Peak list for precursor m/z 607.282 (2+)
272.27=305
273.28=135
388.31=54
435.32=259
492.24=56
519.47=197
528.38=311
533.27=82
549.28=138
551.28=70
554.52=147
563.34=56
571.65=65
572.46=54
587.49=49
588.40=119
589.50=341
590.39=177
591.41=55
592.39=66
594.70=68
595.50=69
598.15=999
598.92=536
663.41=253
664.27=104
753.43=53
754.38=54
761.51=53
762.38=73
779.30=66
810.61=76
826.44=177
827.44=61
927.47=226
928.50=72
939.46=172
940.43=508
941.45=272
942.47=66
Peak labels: y3 at 435.32; y4 at 549.28; y5 at 663.41; y6 at 826.44; y7 at 927.47; y8^2 at 528.38; b4 at 388.31; b5 at 551.28; b7 at 779.30; y8-H2O^2 at 519.47; b5-H2O at 533.27; b7-NH3 at 762.38; precursor-H2O^2 at 598.15; y5 iso1 at 664.27; y6 iso1 at 827.44; y7 iso1 at 928.50
Suggested sequence: ASQTYNNPYR 99%
Modifications: none
Theoretical neutral mass: 1212.5523 Da
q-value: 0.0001
Neutral mass: 1212.549 Da
Order not shown by the fragments: A1-S2, P8-R10

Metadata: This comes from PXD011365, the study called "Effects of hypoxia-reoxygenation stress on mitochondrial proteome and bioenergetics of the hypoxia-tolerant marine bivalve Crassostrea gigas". The sample originates from Magallana gigas. Sample conditions: material: gill mitochondria; extract: phosphoprotein-enriched mitochondrial proteins. The digestion used trypsin. Low-resolution MS/MS; allow 0.5 m/z on fragment masses.